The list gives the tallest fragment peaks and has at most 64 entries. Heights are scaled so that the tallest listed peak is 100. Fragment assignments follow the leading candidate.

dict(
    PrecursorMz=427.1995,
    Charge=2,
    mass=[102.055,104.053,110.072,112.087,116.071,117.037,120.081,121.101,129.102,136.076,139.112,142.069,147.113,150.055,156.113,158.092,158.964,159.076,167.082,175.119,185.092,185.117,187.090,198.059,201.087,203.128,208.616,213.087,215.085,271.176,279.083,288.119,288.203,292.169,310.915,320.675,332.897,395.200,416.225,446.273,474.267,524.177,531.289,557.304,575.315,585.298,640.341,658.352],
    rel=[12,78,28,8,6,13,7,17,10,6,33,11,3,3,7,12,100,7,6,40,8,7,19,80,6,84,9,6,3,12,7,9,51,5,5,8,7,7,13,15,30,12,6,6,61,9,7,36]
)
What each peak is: 175.119 (y1 +R) | 288.203 (y2 +L) | 474.267 (y4 +GE) | 575.315 (y5 +T) | 279.083 (b2 +M[+15.9949]M) | 158.092 (y1-NH3) | 271.176 (y2-NH3) | 557.304 (y5-H2O) | 215.085 (b2-CH4SO) | 395.200 (precursor-CH4SO^2+) | 288.119 (internal-TGE) | 102.055 (imm E) | 104.053 (imm M) | 112.087 (imm R-NH3)
Peptide: M[+15.9949]MTGELR
Probability: 0.50
Runners-up: MM[+15.9949]TGELR (prob. 0.45)
The doubt is over which residue is modified.

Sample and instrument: Source organism: Rattus norvegicus. Conditions of this sample: method: nanoLC-MS/MS, data-dependent acquisition, label-free. The proteins had been digested by trypsin.